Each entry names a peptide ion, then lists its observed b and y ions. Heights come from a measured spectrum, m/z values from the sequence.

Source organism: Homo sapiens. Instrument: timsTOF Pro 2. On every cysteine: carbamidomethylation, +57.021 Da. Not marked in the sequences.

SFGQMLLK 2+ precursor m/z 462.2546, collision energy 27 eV
{689.401, 1000} [y(6)]
{664.312, 661} [b(6)]
{373.281, 476} [y(3)]
{632.380, 333} [y(5)]
{836.470, 333} [y(7)]
{260.197, 286} [y(2)]
{504.321, 65} [y(4)]

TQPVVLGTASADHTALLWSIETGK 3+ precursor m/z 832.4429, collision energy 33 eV
{1133.608, 1000} [y(22)++]
{230.114, 947} [b(2)]
{1035.547, 862} [y(20)++]
{986.013, 840} [y(19)++]
{434.225, 776} [y(4)]
{1085.081, 776} [y(21)++]
{931.494, 755} [b(18)++]
{771.402, 724} [y(14)++]
{838.454, 713} [b(17)++]
{850.436, 713} [y(16)++]
{725.370, 691} [b(15)++]
{929.471, 691} [y(18)++]
{305.182, 649} [y(3)]
{426.235, 489} [b(4)]
{525.303, 479} [b(5)]
{634.341, 309} [y(6)]
{1355.732, 255} [y(12)]
{933.504, 245} [y(8)]
{559.316, 223} [y(10)++]
{638.387, 106} [b(6)]
{820.420, 106} [y(7)]

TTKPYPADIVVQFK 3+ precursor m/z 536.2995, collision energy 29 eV
{620.377, 1000} [y(5)]
{591.314, 486} [b(5)]
{521.308, 447} [y(4)]
{874.430, 344} [b(8)]
{848.488, 255} [y(7)]
{987.515, 207} [b(9)]
{494.261, 192} [b(9)++]
{294.181, 177} [y(2)]
{919.525, 166} [y(8)]
{331.198, 153} [b(3)]
{428.250, 146} [b(4)]
{437.719, 146} [b(8)++]
{344.687, 133} [b(6)++]
{733.461, 121} [y(6)]
{730.893, 113} [b(13)++]
{380.205, 107} [b(7)++]
{702.898, 96} [y(12)++]
{593.329, 93} [b(11)++]
{638.850, 91} [y(11)++]
{422.240, 87} [y(3)]
{1016.578, 81} [y(9)]
{1086.583, 79} [b(10)]
{759.404, 76} [b(7)]
{1185.651, 37} [b(11)]
{508.792, 20} [y(9)++]
{657.359, 19} [b(12)++]
{1179.641, 19} [y(10)]

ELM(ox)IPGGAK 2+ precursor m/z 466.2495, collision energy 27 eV
{429.246, 1000} [y(5)]
{689.365, 542} [y(7)]
{542.330, 349} [y(6)]
{332.193, 243} [y(4)]
{243.134, 220} [b(2)]
{802.449, 196} [y(8)]
{390.169, 173} [b(3)]
{275.171, 137} [y(3)]

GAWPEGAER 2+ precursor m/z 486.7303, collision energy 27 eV
{658.315, 1000} [y(6)]
{561.263, 328} [y(5)]
{432.220, 310} [y(4)]
{844.395, 148} [y(7)]
{798.342, 78} [b(8)]
{315.145, 70} [b(3)]

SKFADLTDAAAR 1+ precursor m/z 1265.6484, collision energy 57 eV
{388.230, 1000} [y(4)]
{549.267, 773} [b(5)]
{717.389, 640} [y(7)]
{1091.537, 560} [b(11)]
{878.425, 400} [b(8)]
{1020.500, 333} [b(10)]

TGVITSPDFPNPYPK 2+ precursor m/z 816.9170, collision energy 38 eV
{559.309, 1000} [b(6)]
{1074.526, 759} [y(9)]
{862.446, 685} [y(7)]
{1161.557, 629} [y(10)]
{371.229, 605} [b(4)]
{407.229, 494} [y(3)]
{1262.605, 494} [y(11)]
{472.277, 488} [b(5)]
{715.377, 407} [y(6)]
{918.457, 389} [b(9)]
{618.325, 383} [y(5)]
{1389.668, 340} [b(13)]
{977.473, 327} [y(8)]
{258.145, 247} [b(3)]
{244.166, 235} [y(2)]
{1375.689, 222} [y(12)]
{504.282, 210} [y(4)]

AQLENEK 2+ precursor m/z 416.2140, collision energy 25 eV
{632.325, 1000} [y(5)]
{276.155, 457} [y(2)]
{313.187, 353} [b(3)]
{442.230, 326} [b(4)]
{200.103, 288} [b(2)]
{519.241, 283} [y(4)]
{760.384, 283} [y(6)]
{390.198, 277} [y(3)]

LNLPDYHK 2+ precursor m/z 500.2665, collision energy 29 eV
{659.315, 1000} [y(5)]
{284.172, 376} [y(2)]
{228.134, 367} [b(2)]
{447.235, 358} [y(3)]
{886.442, 339} [y(7)]
{562.262, 289} [y(4)]
{716.361, 225} [b(6)]
{772.399, 206} [y(6)]
{853.420, 165} [b(7)]
{341.218, 101} [b(3)]

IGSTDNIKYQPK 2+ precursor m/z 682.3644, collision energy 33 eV
{663.382, 1000} [y(5)]
{244.166, 996} [y(2)]
{474.219, 509} [b(5)]
{890.509, 447} [y(7)]
{1120.563, 388} [b(10)]
{776.466, 326} [y(6)]
{701.346, 299} [b(7)]
{1005.536, 295} [y(8)]
{372.224, 290} [y(3)]
{588.262, 281} [b(6)]
{1193.616, 263} [y(10)]
{829.441, 254} [b(8)]
{992.505, 214} [b(9)]
{535.287, 183} [y(4)]
{1250.638, 112} [y(11)]
{1106.584, 98} [y(9)]
{258.145, 62} [b(3)]